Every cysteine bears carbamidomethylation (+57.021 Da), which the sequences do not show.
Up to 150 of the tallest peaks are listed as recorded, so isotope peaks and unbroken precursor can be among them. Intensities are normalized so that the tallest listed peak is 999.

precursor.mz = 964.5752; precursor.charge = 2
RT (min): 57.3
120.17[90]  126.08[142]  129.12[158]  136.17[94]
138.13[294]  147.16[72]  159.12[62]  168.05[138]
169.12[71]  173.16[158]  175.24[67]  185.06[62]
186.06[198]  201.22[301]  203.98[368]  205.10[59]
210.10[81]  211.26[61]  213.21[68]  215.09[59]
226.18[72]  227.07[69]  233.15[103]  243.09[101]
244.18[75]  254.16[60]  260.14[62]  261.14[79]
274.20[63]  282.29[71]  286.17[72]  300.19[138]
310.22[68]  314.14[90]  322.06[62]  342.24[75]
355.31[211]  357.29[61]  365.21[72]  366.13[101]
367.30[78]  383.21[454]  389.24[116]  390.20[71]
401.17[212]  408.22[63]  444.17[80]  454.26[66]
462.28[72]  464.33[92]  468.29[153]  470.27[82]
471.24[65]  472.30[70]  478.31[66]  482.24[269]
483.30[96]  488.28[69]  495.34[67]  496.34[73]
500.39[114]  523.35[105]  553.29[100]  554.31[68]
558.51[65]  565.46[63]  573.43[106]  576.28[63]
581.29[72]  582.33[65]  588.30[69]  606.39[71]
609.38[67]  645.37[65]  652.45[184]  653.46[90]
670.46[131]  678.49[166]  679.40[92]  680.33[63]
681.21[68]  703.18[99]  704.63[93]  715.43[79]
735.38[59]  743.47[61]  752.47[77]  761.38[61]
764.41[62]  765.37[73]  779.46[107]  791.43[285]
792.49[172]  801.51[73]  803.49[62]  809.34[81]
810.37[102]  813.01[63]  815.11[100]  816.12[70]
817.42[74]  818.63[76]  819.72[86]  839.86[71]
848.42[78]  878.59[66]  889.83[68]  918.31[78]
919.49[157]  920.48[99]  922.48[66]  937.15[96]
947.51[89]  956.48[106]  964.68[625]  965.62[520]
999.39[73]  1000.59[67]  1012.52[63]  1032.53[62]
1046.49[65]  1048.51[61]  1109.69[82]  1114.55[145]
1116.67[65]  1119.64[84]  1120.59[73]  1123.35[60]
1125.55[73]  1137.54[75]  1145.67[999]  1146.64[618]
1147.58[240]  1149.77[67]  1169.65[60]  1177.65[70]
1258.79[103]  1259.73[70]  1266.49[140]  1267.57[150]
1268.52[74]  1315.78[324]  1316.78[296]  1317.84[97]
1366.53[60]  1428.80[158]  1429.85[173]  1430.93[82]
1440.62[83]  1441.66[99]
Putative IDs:
1) SLVTVLGIPQ[Deamidated]KPIITGYK, probability 90%
PTMs: deamidation on Q10
Elemental formula: C91H154N20O25
Theoretical neutral mass: 1927.1394 Da
Mass error: -1.8 ppm
Bond coverage: 14 of 17
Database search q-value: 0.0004
From protein: Cell adhesion molecule 3 (CADM3, Q8N126)
Location: 122-139
Observed mass: 1927.136 Da
Residues the ladder does not order: S1-L2, P12-I13, T15-G16
Labelled peaks:
m/z 147.16: y1
m/z 310.22: y2
m/z 468.29: y4
m/z 581.29: y5
m/z 791.43: y7
m/z 919.49: y8
m/z 1048.51: y9
m/z 1145.67: y10
m/z 573.43: y10 2+
m/z 1258.79: y11
m/z 1315.78: y12
m/z 1428.80: y13
m/z 815.11: y15 2+
m/z 201.22: b2
m/z 300.19: b3
m/z 401.17: b4
m/z 500.39: b5
m/z 670.46: b7
m/z 129.12: y1-H2O
m/z 383.21: b4-H2O
m/z 482.24: b5-H2O
m/z 652.45: b7-H2O
m/z 1119.64: b11-H2O
m/z 173.16: a2
m/z 472.30: a5
m/z 1109.69: a11
m/z 136.17: Imm-Y
m/z 483.30: b5-H2O 13C
m/z 653.46: b7-H2O 13C
m/z 792.49: y7 13C
m/z 920.48: y8 13C
m/z 1146.64: y10 13C
m/z 1259.73: y11 13C
m/z 1316.78: y12 13C
m/z 1429.85: y13 13C

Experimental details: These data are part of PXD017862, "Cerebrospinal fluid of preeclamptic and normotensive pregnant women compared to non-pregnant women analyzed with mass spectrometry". Organism: Homo sapiens. The proteins underwent trypsin digestion. For these measurements the instrument was Orbitrap Fusion Lumos and fragmentation was done by HCD. MS2 resolution: low (0.5 m/z tolerance).